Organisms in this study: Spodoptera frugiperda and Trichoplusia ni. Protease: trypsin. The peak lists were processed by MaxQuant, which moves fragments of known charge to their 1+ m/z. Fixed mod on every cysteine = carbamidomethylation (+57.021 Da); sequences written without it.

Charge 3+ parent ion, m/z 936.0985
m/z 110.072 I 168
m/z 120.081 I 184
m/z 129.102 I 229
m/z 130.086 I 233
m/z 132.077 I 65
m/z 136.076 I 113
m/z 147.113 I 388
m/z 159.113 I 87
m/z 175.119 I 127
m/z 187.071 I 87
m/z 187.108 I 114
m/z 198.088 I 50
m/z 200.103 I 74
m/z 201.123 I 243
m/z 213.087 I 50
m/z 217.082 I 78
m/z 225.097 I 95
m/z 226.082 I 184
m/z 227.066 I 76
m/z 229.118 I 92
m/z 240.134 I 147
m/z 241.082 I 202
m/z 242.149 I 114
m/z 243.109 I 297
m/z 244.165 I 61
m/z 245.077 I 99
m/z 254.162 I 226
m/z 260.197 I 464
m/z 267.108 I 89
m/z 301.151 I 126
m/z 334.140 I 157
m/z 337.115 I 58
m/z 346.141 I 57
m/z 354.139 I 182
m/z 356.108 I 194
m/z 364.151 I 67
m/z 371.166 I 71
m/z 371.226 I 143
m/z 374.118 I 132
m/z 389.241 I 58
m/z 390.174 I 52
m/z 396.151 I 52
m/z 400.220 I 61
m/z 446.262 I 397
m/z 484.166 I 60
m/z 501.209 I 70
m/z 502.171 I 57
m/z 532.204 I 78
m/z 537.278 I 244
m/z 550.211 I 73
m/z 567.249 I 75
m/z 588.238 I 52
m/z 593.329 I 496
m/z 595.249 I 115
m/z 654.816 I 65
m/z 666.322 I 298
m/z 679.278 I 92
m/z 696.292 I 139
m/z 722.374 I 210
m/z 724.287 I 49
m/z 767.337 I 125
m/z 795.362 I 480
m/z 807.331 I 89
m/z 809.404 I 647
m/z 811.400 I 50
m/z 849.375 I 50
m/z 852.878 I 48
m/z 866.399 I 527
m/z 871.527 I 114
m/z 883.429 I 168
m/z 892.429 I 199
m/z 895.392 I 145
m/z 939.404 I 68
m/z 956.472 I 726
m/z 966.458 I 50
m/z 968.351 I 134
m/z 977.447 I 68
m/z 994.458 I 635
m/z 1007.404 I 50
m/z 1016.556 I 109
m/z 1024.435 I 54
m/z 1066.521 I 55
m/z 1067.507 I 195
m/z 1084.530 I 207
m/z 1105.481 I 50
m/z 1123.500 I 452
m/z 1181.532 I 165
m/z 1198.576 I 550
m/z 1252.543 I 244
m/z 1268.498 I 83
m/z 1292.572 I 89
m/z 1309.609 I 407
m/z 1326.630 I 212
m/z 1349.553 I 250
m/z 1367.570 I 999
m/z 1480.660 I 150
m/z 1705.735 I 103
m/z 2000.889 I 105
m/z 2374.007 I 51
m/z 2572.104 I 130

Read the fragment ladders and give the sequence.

The precursor ion (m/z 936.0985, charge 3+) has a neutral mass of 2805.274 Da.

y series (read from the C-terminus; start 19.018, water plus a proton):
y1 147.113: +128.095 = K
y2 260.197: +113.084 = L/I
y3 389.241: +129.044 = E
y4 446.262: +57.021 = G
y5 593.329: +147.067 = F
y6 722.374: +129.045 = E
y7 809.404: +87.030 = S
y8 956.472: +147.068 = F
y9 1084.530: +128.058 = Q
y10 1198.576: +114.046 = N
y11 1326.630: +128.054 = Q
From the final y ion to the whole peptide (MH+): 1479.65 = an unread stretch

b series from the N-terminal end, starting value H+ (1.007):
b2 187.108: +186.101 = a mass that would fit S + V
b3 301.151: +114.043 = N
b4 400.220: +99.069 = V
b5 537.278: +137.058 = H
b6 666.322: +129.044 = E
b7 795.362: +129.040 = E
b8 866.399: +71.037 = A
b9 994.458: +128.059 = Q
b10 1123.500: +129.042 = E
b11 1252.543: +129.043 = E
b12 1367.570: +115.027 = D
b13 1480.660: +113.090 = L/I

The steps fix <186.101>NVHEEAQEEDLQNQFSEFGELK, where a mass stands for residues that they leave open. Read L as L or I.

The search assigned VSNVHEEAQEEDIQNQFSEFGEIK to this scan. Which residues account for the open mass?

186.101 Da is VS, whose residues add up to 186.100.
Calculated mass 2805.273 Da; observed 2805.274 Da.

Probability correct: 99%
Marked peaks:
110.07: imm(H)
120.08: imm(F)
129.10: y1-H2O
130.09: y1-NH3
147.11: y1
159.11: a2
187.07: GE internal
187.11: b2
200.10: AQ internal
201.12: DI-CO internal
217.08: SE internal
227.07: ED-H2O internal
229.12: DI internal
242.15: IQ internal
243.11: QN internal
245.08: ED internal
260.20: y2
267.11: HE internal
301.15: b3
334.14: EFG internal
346.14: FSE-H2O internal
356.11: EED-H2O internal
364.15: FSE internal
371.17: QNQ internal
371.23: y3-H2O
374.12: EED internal
389.24: y3
396.15: HEE internal
400.22: b4
446.26: y4
537.28: b5
593.33: y5
654.82: y11-H2O^2
666.32: b6
722.37: y6
795.36: b7
809.40: y7
849.38: b8-NH3
852.88: b15-H2O^2
866.40: b8
956.47: y8
966.46: a9
994.46: b9
1066.52: y9-H2O
1067.51: y9-NH3
1084.53: y9
1105.48: b10-H2O
1123.50: b10
1198.58: y10
1252.54: b11
1309.61: y11-NH3
1326.63: y11
1349.55: b12-H2O
1367.57: b12
1480.66: b13
1705.74: b15-NH3